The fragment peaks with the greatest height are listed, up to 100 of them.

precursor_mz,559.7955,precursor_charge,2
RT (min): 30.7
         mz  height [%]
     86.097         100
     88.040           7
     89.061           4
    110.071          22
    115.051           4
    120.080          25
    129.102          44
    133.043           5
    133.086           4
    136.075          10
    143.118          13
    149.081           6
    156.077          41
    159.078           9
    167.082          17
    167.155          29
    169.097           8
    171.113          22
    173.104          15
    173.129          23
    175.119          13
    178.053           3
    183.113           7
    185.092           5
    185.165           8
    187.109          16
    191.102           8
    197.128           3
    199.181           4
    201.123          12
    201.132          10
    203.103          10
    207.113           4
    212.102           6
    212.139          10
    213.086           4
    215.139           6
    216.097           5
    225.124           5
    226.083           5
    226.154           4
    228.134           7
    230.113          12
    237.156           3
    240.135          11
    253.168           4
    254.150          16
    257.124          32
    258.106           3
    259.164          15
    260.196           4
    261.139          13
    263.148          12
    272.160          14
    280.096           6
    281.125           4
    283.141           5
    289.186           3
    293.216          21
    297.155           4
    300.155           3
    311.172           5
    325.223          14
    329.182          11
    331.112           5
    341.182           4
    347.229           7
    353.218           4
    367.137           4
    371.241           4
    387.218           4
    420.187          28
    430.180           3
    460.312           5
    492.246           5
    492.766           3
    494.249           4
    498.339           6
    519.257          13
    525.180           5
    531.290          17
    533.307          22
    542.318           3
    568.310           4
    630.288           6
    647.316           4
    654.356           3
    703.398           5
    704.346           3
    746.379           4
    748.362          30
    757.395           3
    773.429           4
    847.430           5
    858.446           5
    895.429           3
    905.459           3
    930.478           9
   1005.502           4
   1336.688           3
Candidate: IGTVTQVYTH, probability 99%
PTMs: none | Molecular formula: C50H79N13O16 | Precursor mass error: -0.3 ppm | Backbone bonds with an ion: 9 of 9 | Protein match: KOW domain-containing protein (LOC112292437, A0A2K1JDI9) | Precursor neutral mass: 1117.576 Da | Cleavage: one end was not made by the enzyme
Assignments: 86.097 Imm-L/I; 110.071 Imm-H; 136.075 Imm-Y; 143.118 a2; 156.077 y1; 171.113 b2; 254.150 b3-H2O; 257.124 y2; 272.160 b3; 311.172 internal-VTQ-H2O; 329.182 internal-VTQ; 353.218 b4-H2O; 420.187 y3; 492.246 internal-TQVY; 494.249 y9-H2O++; 519.257 y4; 630.288 y5-NH3; 647.316 y5; 748.362 y6; 847.430 y7; 1005.502 y9

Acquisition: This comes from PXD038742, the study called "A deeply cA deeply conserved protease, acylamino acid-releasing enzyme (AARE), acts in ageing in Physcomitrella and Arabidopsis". Experimental condition: organism: Physcomitrella patens. The proteins underwent trypsin digestion. Instrument = Q Exactive.